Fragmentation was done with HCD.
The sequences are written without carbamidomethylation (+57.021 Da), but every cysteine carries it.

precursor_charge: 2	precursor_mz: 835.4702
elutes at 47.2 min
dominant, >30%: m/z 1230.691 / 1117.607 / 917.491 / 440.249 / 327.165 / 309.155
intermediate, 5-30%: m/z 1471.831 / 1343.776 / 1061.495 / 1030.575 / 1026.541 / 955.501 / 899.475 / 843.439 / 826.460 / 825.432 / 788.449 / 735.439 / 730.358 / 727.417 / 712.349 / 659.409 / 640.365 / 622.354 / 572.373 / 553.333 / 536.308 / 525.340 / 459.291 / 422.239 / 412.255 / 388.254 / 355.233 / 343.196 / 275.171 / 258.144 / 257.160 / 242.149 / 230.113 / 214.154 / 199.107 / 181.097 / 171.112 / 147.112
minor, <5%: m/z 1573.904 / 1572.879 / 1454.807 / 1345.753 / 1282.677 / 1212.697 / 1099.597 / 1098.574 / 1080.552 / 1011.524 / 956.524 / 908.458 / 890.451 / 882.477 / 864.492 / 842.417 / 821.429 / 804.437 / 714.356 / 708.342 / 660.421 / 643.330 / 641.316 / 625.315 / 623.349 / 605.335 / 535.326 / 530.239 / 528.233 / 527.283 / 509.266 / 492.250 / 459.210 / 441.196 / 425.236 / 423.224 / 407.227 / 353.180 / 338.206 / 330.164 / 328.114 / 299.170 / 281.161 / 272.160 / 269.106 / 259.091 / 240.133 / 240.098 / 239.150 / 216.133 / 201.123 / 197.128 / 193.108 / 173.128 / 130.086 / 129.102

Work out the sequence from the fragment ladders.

The precursor is at m/z 835.4702, its charge is 2+, and its neutral mass is 1668.926 Da.

y series (read from the C-terminus; start 19.018, water plus a proton):
y1 147.112: +128.094 = K
y2 275.171: +128.059 = Q
y3 388.254: +113.083 = L/I
y4 459.291: +71.037 = A
y5 572.373: +113.082 = L/I
y6 659.409: +87.036 = S
y7 788.449: +129.040 = E
y8 917.491: +129.042 = E
y9 1030.575: +113.084 = L/I
y10 1117.607: +87.032 = S
y11 1230.691: +113.084 = L/I
y12 1343.776: +113.085 = L/I
y13 1471.831: +128.055 = Q
y14 1572.879: +101.048 = T
Subtract the last y ion from the whole peptide (MH+): 97.05 = P

b ladder (N-terminus first), start = proton (1.007):
b2 199.107: +198.100 = a gap that may be P + T (this step gives no order)
b3 327.165: +128.058 = Q
b4 440.249: +113.084 = L/I
b5 553.333: +113.084 = L/I
b6 640.365: +87.032 = S
b ion 1011.524: +371.159 = a gap, not read here
b ion 1098.574: +87.050 = S
b ion 1282.677: +184.103 = a gap that may be A + L/I, or P + S (this step gives no order)
Remaining mass between the last b ion and MH+ - H2O: 369.25 = a gap, not read here

The peptide PTQLLSIEESLALQK is the match, with a theoretical mass of 1668.930 Da. Telling L from I takes more than these masses.

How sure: secure
Peak assignments:
ion	m/z
y1	147.112
y2	275.171
y3	388.254
y4	459.291
y5	572.373
y6	659.409
y7	788.449
y8	917.491
y9	1030.575
y10	1117.607
y11	1230.691
y12	1343.776
y13	1471.831
y14	1572.879
b2	199.107
b3	327.165
b4	440.249
b5	553.333
b6	640.365
b9	1011.524
b10	1098.574
b12	1282.677
y1-H2O	129.102
y1-NH3	130.086
y2-H2O	257.160
y2-NH3	258.144
y8-H2O	899.475
y10-H2O	1099.597
y13-NH3	1454.807
y13-H2O²⁺	727.417
b2-H2O	181.097
b3-H2O	309.155
b4-H2O	422.239
b4-NH3	423.224
b5-H2O	535.326
b5-NH3	536.308
b6-H2O	622.354
b7-H2O	735.439
b10-H2O	1080.552
a2	171.112
a3	299.170
a4	412.255
a5	525.340
precursor-H2O²⁺	826.460
internal-LS-CO	173.128
internal-LS	201.123
internal-QL-CO	214.154
internal-TQ	230.113
internal-QL	242.149
internal-EE	259.091
internal-SLA	272.160
internal-SIE	330.164
internal-TQL	343.196
internal-QLL	355.233
internal-SIEE	459.210